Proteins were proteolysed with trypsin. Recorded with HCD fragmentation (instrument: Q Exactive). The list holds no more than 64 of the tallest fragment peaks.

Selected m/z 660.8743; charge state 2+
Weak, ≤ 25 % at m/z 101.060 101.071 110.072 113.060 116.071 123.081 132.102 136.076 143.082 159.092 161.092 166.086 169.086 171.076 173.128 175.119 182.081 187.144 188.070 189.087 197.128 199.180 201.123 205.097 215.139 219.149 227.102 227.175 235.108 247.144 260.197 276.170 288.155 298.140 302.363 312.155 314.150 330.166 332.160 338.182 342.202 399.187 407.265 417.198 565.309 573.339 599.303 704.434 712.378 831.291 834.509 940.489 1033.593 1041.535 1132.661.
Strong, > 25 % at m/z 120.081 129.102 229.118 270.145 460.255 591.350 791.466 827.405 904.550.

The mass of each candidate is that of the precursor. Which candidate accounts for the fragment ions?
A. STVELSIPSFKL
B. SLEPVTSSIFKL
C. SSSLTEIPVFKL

Choice A, STVELSIPSFKL.

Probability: 0.99
Ion assignments: 120.081 = imm F; 132.102 = y1; 161.092 = a2; 171.076 = b2-H2O; 173.128 = internal TV-CO; 189.087 = b2; 201.123 = internal TV; 229.118 = internal VE; 235.108 = internal SF; 260.197 = y2; 270.145 = b3-H2O; 276.170 = internal FK; 288.155 = b3; 312.155 = internal TVE-H2O; 314.150 = internal PSF-H2O; 330.166 = internal TVE; 332.160 = internal PSF; 342.202 = internal VEL; 399.187 = b4-H2O; 407.265 = y3; 417.198 = b4; 460.255 = internal PSFK; 573.339 = y5-H2O; 591.350 = y5; 599.303 = b6-H2O; 704.434 = y6; 791.466 = y7; 904.550 = y8; 1033.593 = y9; 1132.661 = y10